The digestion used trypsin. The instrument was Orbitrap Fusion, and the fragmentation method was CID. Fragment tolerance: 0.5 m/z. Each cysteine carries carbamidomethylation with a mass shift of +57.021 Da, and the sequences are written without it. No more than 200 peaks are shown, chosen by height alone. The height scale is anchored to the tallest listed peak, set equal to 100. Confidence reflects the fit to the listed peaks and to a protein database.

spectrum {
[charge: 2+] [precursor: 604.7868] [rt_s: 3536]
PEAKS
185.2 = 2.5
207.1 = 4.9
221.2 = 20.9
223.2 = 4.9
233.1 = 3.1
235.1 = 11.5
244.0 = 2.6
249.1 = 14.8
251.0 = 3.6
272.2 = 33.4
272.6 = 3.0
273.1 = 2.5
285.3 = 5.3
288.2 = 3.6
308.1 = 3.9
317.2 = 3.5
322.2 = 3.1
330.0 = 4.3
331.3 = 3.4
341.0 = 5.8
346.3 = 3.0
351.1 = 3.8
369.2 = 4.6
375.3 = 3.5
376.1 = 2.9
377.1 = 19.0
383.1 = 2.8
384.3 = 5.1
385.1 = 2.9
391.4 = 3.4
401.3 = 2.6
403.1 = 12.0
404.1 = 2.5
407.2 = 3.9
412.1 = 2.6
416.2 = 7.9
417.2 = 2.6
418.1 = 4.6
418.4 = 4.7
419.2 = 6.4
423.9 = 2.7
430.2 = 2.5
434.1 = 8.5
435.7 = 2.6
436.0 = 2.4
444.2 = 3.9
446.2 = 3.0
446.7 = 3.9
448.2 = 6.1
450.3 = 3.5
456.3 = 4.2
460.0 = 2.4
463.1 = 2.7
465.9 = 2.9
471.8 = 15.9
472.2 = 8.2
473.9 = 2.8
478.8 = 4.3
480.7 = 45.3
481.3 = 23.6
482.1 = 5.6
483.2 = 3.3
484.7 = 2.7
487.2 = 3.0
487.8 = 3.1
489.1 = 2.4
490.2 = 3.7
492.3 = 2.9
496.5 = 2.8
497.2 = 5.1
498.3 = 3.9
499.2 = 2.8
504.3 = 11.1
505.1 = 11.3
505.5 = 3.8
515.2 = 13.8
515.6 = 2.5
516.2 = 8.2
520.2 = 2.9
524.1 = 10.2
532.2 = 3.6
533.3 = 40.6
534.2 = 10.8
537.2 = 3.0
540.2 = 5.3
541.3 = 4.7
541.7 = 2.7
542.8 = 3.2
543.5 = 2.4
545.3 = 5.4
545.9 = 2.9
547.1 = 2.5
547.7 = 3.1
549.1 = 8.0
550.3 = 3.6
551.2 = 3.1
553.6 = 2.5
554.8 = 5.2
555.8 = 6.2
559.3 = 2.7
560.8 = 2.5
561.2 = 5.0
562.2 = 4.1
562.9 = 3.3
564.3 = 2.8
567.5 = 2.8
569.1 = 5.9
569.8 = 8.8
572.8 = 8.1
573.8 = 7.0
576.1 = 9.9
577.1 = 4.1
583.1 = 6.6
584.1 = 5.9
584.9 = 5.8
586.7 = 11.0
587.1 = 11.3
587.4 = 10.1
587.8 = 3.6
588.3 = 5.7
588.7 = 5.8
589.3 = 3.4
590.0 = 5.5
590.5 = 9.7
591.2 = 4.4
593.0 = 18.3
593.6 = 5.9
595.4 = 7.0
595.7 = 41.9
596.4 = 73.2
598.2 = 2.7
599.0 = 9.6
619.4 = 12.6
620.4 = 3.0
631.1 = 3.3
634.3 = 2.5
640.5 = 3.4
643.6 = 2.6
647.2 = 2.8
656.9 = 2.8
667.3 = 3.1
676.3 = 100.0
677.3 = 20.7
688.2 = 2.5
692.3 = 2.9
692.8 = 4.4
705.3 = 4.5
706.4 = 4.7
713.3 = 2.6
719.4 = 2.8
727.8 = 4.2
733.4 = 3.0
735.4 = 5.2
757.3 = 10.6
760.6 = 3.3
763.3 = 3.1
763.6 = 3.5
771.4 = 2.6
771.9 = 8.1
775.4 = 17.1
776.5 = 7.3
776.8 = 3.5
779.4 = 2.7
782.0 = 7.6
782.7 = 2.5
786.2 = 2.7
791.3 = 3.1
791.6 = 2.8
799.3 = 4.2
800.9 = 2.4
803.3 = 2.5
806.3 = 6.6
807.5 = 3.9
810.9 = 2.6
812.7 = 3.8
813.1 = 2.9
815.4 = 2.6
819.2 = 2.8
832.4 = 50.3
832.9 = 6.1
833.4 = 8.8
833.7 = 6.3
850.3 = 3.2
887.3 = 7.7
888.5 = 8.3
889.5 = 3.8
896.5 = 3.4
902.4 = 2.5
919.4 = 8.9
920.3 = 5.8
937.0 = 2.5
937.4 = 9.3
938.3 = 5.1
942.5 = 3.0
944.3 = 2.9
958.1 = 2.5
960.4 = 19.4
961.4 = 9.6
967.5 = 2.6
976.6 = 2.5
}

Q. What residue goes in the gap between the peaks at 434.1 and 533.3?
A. The gap is 99.2, which matches valine (V), residue mass 99.1.

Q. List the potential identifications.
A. TFQGVGDTMPR [secure, 99%]

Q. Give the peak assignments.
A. [(272.2, "y2"), (403.1, "y3"), (504.3, "y4"), (619.4, "y5"), (676.3, "y6"), (775.4, "y7"), (832.4, "y8"), (960.4, "y9"), (480.7, "y9++"), (249.1, "b2"), (377.1, "b3"), (434.1, "b4"), (533.3, "b5"), (705.3, "b7"), (806.3, "b8"), (937.4, "b9"), (757.3, "y7-H2O"), (416.2, "b4-H2O"), (515.2, "b5-H2O"), (919.4, "b9-H2O"), (221.2, "a2"), (595.7, "prec-H2O++"), (404.1, "y3 iso1"), (534.2, "b5 iso1"), (620.4, "y5 iso1"), (677.3, "y6 iso1"), (776.5, "y7 iso1"), (807.5, "b8 iso1"), (938.3, "b9 iso1"), (961.4, "y9 iso1")]

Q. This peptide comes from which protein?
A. Ras-related protein Rab-28 (AB1Y20_015291, A0AB34K0Z2), residues 146 to 156.

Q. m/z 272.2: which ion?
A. The m/z 272.2 peak is y2, meaning the last 2 residues (PR), charge 1+.

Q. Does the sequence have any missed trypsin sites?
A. No, none.

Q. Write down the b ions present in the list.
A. b2, b3, b4, b5, b7, b8 and b9.